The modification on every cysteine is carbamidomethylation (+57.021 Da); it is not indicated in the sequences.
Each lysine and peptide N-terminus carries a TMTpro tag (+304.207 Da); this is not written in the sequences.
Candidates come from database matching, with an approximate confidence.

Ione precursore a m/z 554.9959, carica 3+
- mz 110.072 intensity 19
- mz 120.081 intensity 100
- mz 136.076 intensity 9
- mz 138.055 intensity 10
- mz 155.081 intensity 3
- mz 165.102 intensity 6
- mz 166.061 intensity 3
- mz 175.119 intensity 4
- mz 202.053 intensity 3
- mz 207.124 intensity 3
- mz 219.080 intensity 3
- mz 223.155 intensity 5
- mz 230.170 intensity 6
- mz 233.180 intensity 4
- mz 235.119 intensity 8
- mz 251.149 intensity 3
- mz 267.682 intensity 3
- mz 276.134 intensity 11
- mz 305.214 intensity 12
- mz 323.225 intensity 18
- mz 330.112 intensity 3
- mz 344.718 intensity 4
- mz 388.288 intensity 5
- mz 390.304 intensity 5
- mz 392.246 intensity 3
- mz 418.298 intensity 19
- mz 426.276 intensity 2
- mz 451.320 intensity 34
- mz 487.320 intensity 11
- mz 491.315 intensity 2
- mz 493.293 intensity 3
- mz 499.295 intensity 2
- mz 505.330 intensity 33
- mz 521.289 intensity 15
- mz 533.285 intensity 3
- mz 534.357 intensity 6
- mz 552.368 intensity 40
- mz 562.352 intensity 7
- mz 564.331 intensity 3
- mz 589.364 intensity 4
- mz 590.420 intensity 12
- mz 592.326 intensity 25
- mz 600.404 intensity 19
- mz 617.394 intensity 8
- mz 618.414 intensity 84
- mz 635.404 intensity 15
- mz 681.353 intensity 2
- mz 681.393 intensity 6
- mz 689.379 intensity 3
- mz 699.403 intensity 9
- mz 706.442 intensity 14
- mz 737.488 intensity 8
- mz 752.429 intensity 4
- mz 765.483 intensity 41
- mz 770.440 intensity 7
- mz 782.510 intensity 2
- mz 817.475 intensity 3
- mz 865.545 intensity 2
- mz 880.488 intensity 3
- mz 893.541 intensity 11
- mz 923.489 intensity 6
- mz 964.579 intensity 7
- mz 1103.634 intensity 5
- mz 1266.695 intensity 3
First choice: ISLFQAM[Oxidation]TK
Reliability: 0.99
Also possible: nothing close
Molecular formula: C63[13C]14H129N13[15N]4O20S
Calculated mass: 1661.9672 Da
Precursor mass error: -0.8 ppm
Explained intensity: 71%
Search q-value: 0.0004
Source protein: Plectin isoform X1 (LOC103048428, A0A9F3QTW4)
Residues: 2796-2804
Organism: Python bivittatus
Neutral mass: 1661.966 Da
Fragment assignments: imm. F (120.081), b3 (618.414), b4 (765.483), y2 (552.368), y1 (451.320), b2 (505.330), b1 (418.298), b3-H2O (600.404), y3-CH4SO (635.404), y4-CH4SO (706.442), tag ion (305.214), a3 (590.420), b2-H2O (487.320), b5 (893.541), int(FQ) (276.134), y3 (699.403), a4 (737.488), y4 (770.440), b6 (964.579), y2-H2O (534.357), y3-H2O (681.393), a1 (390.304), y4-H2O (752.429), int(AM[Oxidation]) (219.080), y2-H2O²⁺ (267.682), y5-H2O (880.488), a5 (865.545)

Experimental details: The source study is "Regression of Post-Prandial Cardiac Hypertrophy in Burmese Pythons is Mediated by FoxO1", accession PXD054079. The biological material was derived from Python bivittatus. Sample details: material: heart ventricle tissue; mixed: pooled feeding timepoints (TMT multiplex). The protein sample was treated with trypsin for digestion. Recorded on Q Exactive HF-X. The peak lists were processed by MaxQuant, which moves fragments of known charge to their 1+ m/z.